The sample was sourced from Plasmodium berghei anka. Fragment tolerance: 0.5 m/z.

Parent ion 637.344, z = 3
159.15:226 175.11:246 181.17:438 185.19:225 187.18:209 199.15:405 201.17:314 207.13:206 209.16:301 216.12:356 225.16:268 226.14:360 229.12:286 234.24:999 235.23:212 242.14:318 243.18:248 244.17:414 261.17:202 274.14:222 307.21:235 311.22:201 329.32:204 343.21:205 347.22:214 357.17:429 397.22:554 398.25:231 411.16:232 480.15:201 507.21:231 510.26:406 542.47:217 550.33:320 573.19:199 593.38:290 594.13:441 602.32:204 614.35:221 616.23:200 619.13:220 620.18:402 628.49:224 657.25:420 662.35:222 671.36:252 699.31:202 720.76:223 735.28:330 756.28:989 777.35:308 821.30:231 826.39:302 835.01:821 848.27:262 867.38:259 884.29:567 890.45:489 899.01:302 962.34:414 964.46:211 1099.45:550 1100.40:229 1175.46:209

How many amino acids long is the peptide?
16 residues.

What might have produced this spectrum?
IQDLVNKHNIDLC(cam)ISK
Confidence in the match: almost certain
Alternatives: none

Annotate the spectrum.
y2 = 234.24, b2 = 242.14, y3 = 347.22, b3 = 357.17, y4 = 507.21, y9(2+) = 550.33, y5-H2O = 602.32, y10(2+) = 614.35, y5 = 620.18, y11-H2O(2+) = 662.35, y11(2+) = 671.36, y12(2+) = 720.76, y6 = 735.28, y13(2+) = 777.35, y14(2+) = 835.01, y7 = 848.27, y15(2+) = 899.01, y8 = 962.34, y9 = 1099.45, y9 isotope = 1100.40, b10 = 1175.46

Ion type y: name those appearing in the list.
y2, y3, y4, y5, y6, y7, y8, y9, y10, y11, y12, y13, y14 and y15.

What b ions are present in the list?
b2, b3 and b10.